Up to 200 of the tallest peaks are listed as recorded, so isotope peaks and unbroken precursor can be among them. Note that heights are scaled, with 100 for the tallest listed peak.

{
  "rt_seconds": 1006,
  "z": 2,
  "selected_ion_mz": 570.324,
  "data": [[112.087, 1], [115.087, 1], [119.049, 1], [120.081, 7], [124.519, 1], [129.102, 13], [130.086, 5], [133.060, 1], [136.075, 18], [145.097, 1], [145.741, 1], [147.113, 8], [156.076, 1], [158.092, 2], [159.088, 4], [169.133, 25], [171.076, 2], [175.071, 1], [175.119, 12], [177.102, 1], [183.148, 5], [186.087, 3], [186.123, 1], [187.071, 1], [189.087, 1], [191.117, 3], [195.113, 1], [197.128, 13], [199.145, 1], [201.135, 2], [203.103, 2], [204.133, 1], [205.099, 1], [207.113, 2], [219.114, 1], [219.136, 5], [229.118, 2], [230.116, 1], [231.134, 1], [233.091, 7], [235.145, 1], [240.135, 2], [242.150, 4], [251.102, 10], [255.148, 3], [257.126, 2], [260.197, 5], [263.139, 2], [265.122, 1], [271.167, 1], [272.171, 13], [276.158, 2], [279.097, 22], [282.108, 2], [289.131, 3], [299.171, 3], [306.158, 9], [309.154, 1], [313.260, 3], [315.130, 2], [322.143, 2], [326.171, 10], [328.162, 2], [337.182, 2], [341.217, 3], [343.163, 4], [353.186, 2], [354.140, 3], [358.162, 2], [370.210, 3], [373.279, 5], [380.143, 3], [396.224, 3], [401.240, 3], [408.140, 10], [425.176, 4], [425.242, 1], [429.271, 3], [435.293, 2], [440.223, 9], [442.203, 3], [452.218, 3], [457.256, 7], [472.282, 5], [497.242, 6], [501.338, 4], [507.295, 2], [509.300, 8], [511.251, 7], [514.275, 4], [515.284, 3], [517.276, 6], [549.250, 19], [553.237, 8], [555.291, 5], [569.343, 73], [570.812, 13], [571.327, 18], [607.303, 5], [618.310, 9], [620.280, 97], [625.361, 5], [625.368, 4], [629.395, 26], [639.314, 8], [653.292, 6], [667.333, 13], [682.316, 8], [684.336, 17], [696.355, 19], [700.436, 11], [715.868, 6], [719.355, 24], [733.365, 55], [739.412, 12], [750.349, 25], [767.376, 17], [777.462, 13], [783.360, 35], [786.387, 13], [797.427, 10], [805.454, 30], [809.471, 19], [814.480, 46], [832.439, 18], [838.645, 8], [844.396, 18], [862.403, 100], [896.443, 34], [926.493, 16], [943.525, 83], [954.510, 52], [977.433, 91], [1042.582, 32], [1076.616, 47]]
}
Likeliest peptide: ADPQVQQLLK
Estimated confidence: good, 90%
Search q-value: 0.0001; From protein: Amine oxidase (CHLRE_09g402515v5, A0A2K3DF48); Residues: 137-146; Species: Chlamydomonas reinhardtii; Precursor neutral mass: 1138.633 Da
Fragment ions: 129.102: y1-18, 130.086: y1-17, 147.113: y1, 187.071: b2, 260.197: y2, 373.279: y3, 501.338: y4, 511.251: b5, 629.395: y5, 639.314: b6, 750.349: b7-17, 767.376: b7
Probably mixed in: YDEIANEMR [z=2] - 175.119: y1, 279.097: b2, 306.158: y2, 408.140: b3, 620.280: y5, 733.365: y6, 862.403: y7, 977.433: y8

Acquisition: Species: Chlamydomonas reinhardtii. Experimental condition: material: cells, membrane-enriched pellet; treatment: control (UV-B blocked); time: 16 h; medium: High Salt Medium. Cleaved with trypsin. Acquisition instrument: Q Exactive HF.